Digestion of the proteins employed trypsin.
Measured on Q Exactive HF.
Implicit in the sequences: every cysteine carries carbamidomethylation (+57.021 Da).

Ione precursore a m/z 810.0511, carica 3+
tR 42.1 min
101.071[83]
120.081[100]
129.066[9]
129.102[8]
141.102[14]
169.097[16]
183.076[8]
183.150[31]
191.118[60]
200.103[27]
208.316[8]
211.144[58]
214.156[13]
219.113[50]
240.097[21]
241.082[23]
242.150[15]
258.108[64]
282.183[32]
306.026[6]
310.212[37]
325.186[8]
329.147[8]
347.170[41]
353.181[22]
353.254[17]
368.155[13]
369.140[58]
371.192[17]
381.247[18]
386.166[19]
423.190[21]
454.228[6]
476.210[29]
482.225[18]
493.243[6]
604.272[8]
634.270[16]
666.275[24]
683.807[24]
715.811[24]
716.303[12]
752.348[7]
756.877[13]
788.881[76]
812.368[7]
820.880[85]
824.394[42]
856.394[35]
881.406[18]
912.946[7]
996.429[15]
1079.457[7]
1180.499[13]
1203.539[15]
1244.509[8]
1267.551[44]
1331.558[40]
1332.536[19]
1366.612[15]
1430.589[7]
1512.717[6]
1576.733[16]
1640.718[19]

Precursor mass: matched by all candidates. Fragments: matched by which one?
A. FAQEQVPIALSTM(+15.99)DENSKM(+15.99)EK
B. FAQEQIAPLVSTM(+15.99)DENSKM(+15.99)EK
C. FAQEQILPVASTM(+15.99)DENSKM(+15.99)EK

B fits best. Matched ions (b and y): 12 for A, 17 for B and 13 for C.

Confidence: 99%
Fragment assignments: imm(Q) at 101.071 | imm(F) at 120.081 | y_1-H2O at 129.102 | a_2 at 191.118 | b_2 at 219.113 | internal-IAP at 282.183 | internal-PLV at 310.212 | internal-AQE at 329.147 | b_3 at 347.170 | internal-EQI-H2O at 353.181 | internal-QEQ-H2O at 368.155 | internal-EQI at 371.192 | internal-APLV at 381.247 | internal-QEQ at 386.166 | y_3 at 423.190 | b_4 at 476.210 | b_5 at 604.272 | y_11^2 at 666.275 | y_12-CH4SO^2 at 683.807 | y_12^2 at 715.811 | y_6 at 752.348 | y_14-CH4SO^2 at 788.881 | y_14-NH3^2 at 812.368 | y_14^2 at 820.880 | y_15-CH4SO^2 at 824.394 | y_15^2 at 856.394 | y_7 at 881.406 | y_16^2 at 912.946 | y_8 at 996.429 | y_10 at 1244.509 | y_11-CH4SO at 1267.551 | y_11 at 1331.558 | y_12-CH4SO at 1366.612 | y_12 at 1430.589 | y_14 at 1640.718